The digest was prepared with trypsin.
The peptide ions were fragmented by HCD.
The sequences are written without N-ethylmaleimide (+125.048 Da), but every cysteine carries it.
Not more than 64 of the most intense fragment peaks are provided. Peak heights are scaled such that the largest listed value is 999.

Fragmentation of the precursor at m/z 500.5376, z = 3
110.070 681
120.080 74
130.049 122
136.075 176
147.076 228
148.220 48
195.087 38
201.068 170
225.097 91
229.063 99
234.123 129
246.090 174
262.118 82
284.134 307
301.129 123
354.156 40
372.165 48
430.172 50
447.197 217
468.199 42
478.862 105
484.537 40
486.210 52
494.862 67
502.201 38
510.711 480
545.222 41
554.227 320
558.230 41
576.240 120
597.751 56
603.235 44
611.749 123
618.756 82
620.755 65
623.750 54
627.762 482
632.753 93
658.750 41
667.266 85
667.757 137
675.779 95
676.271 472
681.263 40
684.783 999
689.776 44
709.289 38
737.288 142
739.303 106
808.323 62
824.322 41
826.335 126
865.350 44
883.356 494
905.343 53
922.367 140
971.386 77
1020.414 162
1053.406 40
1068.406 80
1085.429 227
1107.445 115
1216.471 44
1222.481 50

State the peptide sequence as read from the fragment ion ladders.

The precursor appears at m/z 500.5376 with charge 3+; its neutral mass is 1498.591 Da.

y series, C-terminal residue first, counted from water plus a proton (19.018):
y1 147.076: +128.058 = Q
y2 284.134: +137.058 = H
y3 447.197: +163.063 = Y
y4 576.240: +129.043 = E
y5 739.303: +163.063 = Y
y6 826.335: +87.032 = S
y7 883.356: +57.021 = G
y8 1020.414: +137.058 = H
y9 1107.445: +87.031 = S
Remaining mass between the last y ion and MH+: 392.15 = an unresolved gap

The b series goes from the N-terminus, and its starting value is a proton (1.007):
b2 246.090: +245.083 = possibly M + N (order not shown)
b? 1053.406: +807.316 = an unresolved gap
b? 1216.471: +163.065 = Y
The gap from the last b ion to the whole peptide (MH+, less water) is 265.12, which corresponds to possibly H + Q (order not shown)

Between the cleavages of b 246.090 and y 1107.445, by the precursor mass: 147.07 = F

That gives [gap 245.083]FSHGSYEYHQ; these steps do not settle the rest.

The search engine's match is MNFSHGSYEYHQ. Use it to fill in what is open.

245.083 Da is MN, whose residues add up to 245.083.
The peptide's calculated mass is 1498.594 Da.

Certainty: 99%
Fragment matches: 684.783 [y(11)^2], 110.070 [imm(H)], 883.356 [y(7)], 627.762 [y(10)^2], 510.711 [y(8)^2], 676.271 [y(11)-NH3^2], 554.227 [y(9)^2], 284.134 [y(2)], 147.076 [y(1)], 447.197 [y(3)], 136.075 [imm(Y)], 246.090 [b(2)], 1020.414 [y(8)], 234.123 [int. NF-CO], 826.335 [y(6)], 301.129 [int. YH], 130.049 [y(1)-NH3], 576.240 [y(4)], 1107.445 [y(9)], 739.303 [y(5)], 229.063 [b(2)-NH3], 675.779 [y(11)-H2O^2], 225.097 [int. SH], 262.118 [int. NF], 618.756 [y(10)-H2O^2], 120.080 [imm(F)], 494.862 [p-NH3^3], 808.323 [y(6)-H2O], 486.210 [int. NFSH], 430.172 [y(3)-NH3], 372.165 [int. FSH], 1216.471 [b(10)], 865.350 [y(7)-H2O], 558.230 [y(4)-H2O], 545.222 [y(9)-H2O^2], 354.156 [int. FSH-H2O], 1053.406 [b(9)], 195.087 [int. HG], 502.201 [y(8)-NH3^2]